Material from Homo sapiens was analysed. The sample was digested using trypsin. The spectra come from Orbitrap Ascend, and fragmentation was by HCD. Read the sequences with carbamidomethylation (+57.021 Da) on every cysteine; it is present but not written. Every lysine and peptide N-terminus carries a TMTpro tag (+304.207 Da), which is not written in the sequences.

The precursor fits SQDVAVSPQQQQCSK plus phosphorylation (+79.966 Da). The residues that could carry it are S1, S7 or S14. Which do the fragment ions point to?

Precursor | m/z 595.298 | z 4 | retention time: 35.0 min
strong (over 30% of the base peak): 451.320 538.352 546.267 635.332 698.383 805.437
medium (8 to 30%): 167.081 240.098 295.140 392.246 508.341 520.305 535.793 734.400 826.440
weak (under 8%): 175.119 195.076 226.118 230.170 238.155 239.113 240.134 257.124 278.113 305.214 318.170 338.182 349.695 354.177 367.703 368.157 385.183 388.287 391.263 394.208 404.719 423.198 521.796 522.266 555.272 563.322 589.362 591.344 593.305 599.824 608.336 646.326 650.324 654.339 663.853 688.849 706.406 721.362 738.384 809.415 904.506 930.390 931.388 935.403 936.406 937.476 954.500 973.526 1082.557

What is seen for b3 at 635.332, b4 at 734.400 and b5 at 805.437 fits S7 and does not fit S1. y2 at 538.352, y3 at 698.383 and y4 at 826.440 will fit S7 but will not fit S14. The answer is S7, corresponding to SQDVAVS(ph)PQQQQCSK.

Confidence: very high
Peaks accounted for: 226.118: internal PQ | 257.124: internal QQ | 305.214: intact tag | 349.695: y3²⁺ | 354.177: internal PQQ | 385.183: internal QQQ | 392.246: b1 | 404.719: y4-H2O²⁺ | 451.320: y1 | 520.305: b2 | 538.352: y2 | 635.332: b3 | 654.339: y8²⁺ | 688.849: y9-H3PO4²⁺ | 698.383: y3 | 706.406: a4 | 734.400: b4 | 738.384: y10-H3PO4²⁺ | 805.437: b5 | 809.415: y4-NH3 | 826.440: y4 | 904.506: b6 | 937.476: y5-NH3 | 954.500: y5 | 973.526: b7-H3PO4 | 1082.557: y6